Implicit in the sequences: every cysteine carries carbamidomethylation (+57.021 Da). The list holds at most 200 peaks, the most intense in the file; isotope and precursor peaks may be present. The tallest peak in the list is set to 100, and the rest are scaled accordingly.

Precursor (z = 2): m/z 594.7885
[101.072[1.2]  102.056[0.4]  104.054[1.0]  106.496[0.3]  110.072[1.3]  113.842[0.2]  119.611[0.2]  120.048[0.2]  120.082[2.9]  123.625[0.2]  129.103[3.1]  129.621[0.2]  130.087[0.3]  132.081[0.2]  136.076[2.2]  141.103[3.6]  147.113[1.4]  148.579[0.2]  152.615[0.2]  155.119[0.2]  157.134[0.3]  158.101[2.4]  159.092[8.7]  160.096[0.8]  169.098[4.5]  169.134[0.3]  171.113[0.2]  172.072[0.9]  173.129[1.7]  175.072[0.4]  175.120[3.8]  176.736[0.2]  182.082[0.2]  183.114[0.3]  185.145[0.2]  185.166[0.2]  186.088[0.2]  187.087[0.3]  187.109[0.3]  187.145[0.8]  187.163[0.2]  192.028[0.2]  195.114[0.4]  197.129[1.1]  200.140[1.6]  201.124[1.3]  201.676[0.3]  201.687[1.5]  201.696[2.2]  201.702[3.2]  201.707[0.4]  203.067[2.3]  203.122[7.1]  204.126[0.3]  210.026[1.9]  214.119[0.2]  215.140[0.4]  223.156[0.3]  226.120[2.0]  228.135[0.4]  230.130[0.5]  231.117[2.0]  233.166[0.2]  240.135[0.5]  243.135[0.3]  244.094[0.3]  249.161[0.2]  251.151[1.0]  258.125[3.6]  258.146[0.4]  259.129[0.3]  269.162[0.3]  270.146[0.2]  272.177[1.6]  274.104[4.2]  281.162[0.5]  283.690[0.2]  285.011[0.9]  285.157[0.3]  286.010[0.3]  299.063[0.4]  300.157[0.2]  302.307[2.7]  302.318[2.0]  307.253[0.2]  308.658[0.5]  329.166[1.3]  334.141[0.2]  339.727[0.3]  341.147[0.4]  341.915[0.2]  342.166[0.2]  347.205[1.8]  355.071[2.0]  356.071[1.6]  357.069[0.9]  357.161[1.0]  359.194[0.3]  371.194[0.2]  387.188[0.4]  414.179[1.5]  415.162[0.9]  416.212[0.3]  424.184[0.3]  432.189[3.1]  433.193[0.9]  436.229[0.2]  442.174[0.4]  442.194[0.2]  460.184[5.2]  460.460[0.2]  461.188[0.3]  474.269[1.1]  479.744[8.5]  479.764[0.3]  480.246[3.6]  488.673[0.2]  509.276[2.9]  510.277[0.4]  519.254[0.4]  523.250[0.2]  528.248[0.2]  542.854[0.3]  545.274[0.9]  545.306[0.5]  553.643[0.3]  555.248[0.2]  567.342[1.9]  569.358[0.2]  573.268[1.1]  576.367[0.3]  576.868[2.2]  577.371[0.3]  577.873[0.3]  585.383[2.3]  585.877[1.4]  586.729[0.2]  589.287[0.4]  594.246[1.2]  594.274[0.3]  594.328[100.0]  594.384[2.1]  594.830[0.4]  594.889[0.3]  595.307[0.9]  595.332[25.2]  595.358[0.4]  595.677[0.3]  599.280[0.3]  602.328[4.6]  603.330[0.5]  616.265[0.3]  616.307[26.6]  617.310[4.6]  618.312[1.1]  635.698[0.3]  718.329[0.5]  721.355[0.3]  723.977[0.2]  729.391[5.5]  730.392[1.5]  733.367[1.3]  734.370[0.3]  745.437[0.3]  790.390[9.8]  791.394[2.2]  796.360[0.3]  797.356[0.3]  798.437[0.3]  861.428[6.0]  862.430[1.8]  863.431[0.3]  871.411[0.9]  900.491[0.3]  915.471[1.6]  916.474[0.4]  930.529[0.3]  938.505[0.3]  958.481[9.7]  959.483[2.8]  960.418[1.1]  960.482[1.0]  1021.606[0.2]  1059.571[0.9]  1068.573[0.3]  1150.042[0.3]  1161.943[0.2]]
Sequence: SDAWIPGDATR
Probability: 99%
Modifications: none
Intensity explained: 21%
Backbone bonds with an ion: 7 of 10
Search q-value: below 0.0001
Protein match: Trafficking protein particle complex subunit 12 (TRAPPC12, A6QLC8)
Protein positions: 361-371
Neutral mass: 1187.562 Da
Order not shown by the fragments: S1-D2, G7-D8, A9-T10
Interpreted peaks:
175.120 → y1+
347.205 → y3+
519.254 → y5+
616.307 → y6+
308.658 → y6++
729.391 → y7+
915.471 → y8+
203.067 → b2+
274.104 → b3+
460.184 → b4+
573.268 → b5+
599.280 → y6-NH3+
442.174 → b4-H2O+
175.072 → a2+
432.189 → a4+
545.274 → a5+
244.094 → internal GDA
341.147 → internal PGDA
442.194 → internal PGDAT
159.092 → immonium W
160.096 → immonium W M+1
433.193 → a4+ M+1
461.188 → b4+ M+1
617.310 → y6+ M+1
618.312 → y6+ M+2
730.392 → y7+ M+1
916.474 → y8+ M+1

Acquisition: In terms of species, the sample is from Bos taurus. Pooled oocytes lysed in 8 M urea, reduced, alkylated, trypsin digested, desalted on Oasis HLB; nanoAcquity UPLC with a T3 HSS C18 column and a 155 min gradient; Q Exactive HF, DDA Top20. Sample conditions: material: in vitro matured oocytes (pool of 200). Cleavage enzyme: trypsin.